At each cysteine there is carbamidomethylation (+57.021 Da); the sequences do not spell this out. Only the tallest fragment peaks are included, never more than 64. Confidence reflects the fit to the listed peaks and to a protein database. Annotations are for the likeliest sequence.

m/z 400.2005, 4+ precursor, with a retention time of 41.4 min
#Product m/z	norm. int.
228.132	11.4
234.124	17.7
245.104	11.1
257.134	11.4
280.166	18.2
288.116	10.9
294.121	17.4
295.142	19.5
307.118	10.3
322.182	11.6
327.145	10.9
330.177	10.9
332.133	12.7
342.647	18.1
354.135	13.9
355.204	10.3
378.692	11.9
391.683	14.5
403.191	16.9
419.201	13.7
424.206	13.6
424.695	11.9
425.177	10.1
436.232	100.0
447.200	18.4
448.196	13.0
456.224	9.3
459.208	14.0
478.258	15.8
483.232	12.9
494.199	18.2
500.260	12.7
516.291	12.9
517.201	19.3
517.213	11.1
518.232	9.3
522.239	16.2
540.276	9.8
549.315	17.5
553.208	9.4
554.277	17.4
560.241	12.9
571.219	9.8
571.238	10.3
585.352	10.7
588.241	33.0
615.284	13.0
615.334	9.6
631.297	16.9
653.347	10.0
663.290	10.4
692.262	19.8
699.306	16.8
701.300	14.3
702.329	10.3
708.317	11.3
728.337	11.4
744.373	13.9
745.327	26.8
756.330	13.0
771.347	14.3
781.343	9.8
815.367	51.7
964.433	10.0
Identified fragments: 228.13: b2, 288.12: internal-SEA, 322.18: y2, 419.20: y3-NH3, 425.18: internal-HSEA, 436.23: y3, 517.20: internal-YHSE, 549.32: y4, 615.28: b5, 815.37: b7
Leading candidate: NLYHSEAFSINFR [very high, 99%]
Mods: none
Chemical formula: C73H104N20O21
Calculated monoisotopic mass: 1596.7685 Da
Precursor error: +2.8 ppm
Share of listed intensity explained: 26%
Backbone bonds with an ion: 6 of 12

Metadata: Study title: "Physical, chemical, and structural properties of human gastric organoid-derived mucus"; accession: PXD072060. Species listed for the study: Homo sapiens and Sus scrofa domesticus. Recorded for this sample: material: bioengineered gastric mucus (organoid air-liquid interface monolayer); strain: gastric organoid. Digest: trypsin. Which instrument? Bruker Daltonics timsTOF series.